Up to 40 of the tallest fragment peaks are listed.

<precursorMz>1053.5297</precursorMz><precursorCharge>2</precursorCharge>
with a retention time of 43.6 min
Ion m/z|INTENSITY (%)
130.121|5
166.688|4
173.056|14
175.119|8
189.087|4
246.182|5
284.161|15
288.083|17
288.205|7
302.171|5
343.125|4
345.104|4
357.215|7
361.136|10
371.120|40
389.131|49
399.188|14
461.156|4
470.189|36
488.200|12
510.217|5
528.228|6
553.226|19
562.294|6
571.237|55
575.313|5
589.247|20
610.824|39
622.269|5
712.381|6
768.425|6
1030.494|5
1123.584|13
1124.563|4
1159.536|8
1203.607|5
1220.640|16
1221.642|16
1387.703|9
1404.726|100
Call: [Carbamyl]-EDTVTIPSPPTNVHASEIR
How sure: 0.99
Mods: carbamylation on the N-terminus | Elemental formula: C89H144N26O33 | Theoretical neutral mass: 2105.0389 Da | Precursor mass error: +2.8 ppm | Explained intensity: 82% | Protein match: Myomesin-3 (MYOM3, Q5VTT5) | Residues whose order the peaks leave open: P7-S8, P10-V13, A15-E17
Interpreted peaks:
  173.06 b1
  175.12 y1
  284.16 TVT-18 internal
  288.08 b2
  288.21 y2
  302.17 TVT internal
  361.14 a3
  371.12 b3-18
  389.13 b3
  470.19 b4-18
  488.20 b4
  562.29 y10^2
  571.24 b5-18
  575.31 y5
  589.25 b5
  610.82 y11^2
  712.38 y6
  1123.58 y10
  1203.61 y11-17
  1220.64 y11
  1221.64 y11+i
  1387.70 y13-17
  1404.73 y13

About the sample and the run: Sample origin: Homo sapiens. Recorded for this sample: clinical group: histologically normal; time: adult; material: esophagus; extract: basic reversed-phase peptide fractionation; method: basic reversed-phase fractionation, LTQ Orbitrap Velos; fraction: 03. Note that fragmentation was by HCD.